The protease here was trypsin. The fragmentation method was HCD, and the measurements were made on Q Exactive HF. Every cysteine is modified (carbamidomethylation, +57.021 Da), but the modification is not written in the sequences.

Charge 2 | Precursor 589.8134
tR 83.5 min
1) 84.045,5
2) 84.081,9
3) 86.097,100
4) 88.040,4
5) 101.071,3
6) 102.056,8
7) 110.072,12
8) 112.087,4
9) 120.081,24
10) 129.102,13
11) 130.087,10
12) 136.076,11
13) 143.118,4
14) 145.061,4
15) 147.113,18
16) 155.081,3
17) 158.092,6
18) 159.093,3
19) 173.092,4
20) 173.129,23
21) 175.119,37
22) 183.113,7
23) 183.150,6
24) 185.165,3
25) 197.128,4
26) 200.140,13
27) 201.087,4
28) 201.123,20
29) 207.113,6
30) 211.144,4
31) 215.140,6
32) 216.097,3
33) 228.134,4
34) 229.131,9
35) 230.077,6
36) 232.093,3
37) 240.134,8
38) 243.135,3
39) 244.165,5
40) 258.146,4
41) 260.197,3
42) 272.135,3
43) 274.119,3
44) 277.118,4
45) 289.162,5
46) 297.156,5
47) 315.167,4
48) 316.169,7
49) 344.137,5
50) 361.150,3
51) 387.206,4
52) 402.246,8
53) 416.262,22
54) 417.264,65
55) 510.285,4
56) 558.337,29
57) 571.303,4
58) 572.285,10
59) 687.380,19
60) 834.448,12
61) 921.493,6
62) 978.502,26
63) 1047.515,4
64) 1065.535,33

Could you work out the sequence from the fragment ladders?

The precursor m/z of 589.8134 at charge 2+ translates to a neutral mass of 1177.612 Da.

Reading the y ions from the C-terminus, with water plus a proton (19.018) as the start:
y1 175.119: +156.101 = R
y2 289.162: +114.043 = N
y3 402.246: +113.084 = L/I
y? 558.337: +156.091 = a gap, perhaps R, or G + V
y? 687.380: +129.043 = E
y? 834.448: +147.068 = F
y? 978.502: +144.054 = a gap, perhaps G + S
y? 1065.535: +87.033 = S
Mass difference, last y ion to MH+: 113.08 = L/I

From a start of one proton (1.007), the b ions read from the N-terminal end:
b2 201.123: +200.116 = a gap, perhaps L/I + S, or T + V
b3 258.146: +57.023 = G

Joining the ladders at b 258.146 and y 834.448: 87.03 = S

These steps get as far as LSGSFE[156.091]LNR, leaving the gaps open. L is written for L/I.

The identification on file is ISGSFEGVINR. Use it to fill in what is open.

Gap 156.091 -> GV (156.090)
Calculated mass 1177.609 Da; observed 1177.612 Da.

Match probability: 99%
Fragment ions: 175.119 = y1 | 289.162 = y2 | 402.246 = y3 | 558.337 = y5 | 687.380 = y6 | 834.448 = y7 | 978.502 = y9 | 1065.535 = y10 | 201.123 = b2 | 258.146 = b3 | 158.092 = y1-NH3 | 272.135 = y2-NH3 | 1047.515 = y10-H2O | 183.113 = b2-H2O | 240.134 = b3-H2O | 173.129 = a2 | 145.061 = SG internal | 200.140 = IN-CO internal | 228.134 = IN internal | 232.093 = SGS internal | 277.118 = FE internal | 84.045 = imm. E-H2O | 86.097 = imm. L/I | 102.056 = imm. E | 112.087 = imm. R-NH3 | 120.081 = imm. F